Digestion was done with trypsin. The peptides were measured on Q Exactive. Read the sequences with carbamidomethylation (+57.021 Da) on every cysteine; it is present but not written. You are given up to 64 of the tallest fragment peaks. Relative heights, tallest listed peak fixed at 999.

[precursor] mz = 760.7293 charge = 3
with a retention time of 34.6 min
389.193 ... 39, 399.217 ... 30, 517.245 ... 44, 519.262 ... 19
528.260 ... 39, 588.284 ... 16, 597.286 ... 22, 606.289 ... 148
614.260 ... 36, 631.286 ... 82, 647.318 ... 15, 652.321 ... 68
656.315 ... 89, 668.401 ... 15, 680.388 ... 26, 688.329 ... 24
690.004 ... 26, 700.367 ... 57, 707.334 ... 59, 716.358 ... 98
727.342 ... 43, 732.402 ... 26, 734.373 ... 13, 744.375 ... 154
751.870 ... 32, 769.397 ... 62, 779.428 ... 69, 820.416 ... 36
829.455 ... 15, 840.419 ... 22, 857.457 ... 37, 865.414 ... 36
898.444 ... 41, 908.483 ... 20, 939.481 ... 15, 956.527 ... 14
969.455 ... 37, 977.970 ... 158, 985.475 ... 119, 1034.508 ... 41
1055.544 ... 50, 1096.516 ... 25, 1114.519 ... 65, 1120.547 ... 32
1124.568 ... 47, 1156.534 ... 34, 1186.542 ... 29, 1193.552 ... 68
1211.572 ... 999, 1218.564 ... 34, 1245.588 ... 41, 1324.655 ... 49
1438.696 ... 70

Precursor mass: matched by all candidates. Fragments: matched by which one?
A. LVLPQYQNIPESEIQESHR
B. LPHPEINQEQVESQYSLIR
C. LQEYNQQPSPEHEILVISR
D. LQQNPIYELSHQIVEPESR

A fits best. Matches among the b and y ions: 14 for A, 1 for B, 0 for C and 3 for D.

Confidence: 99%
Fragment annotation: 517.245 (int(PQYQ)) | 519.262 (int(YQNI)) | 528.260 (y_4) | 597.286 (y_10-H2O^2) | 606.289 (y_10^2) | 631.286 (int(PQYQN)) | 652.321 (y_16^3) | 656.315 (y_5) | 744.375 (int(PQYQNI)) | 769.397 (y_6) | 865.414 (y_14^2) | 898.444 (y_7) | 956.527 (b_8) | 969.455 (y_16-NH3^2) | 977.970 (y_16^2) | 985.475 (y_8) | 1034.508 (y_17^2) | 1096.516 (y_9-H2O) | 1114.519 (y_9) | 1193.552 (y_10-H2O) | 1211.572 (y_10) | 1324.655 (y_11) | 1438.696 (y_12)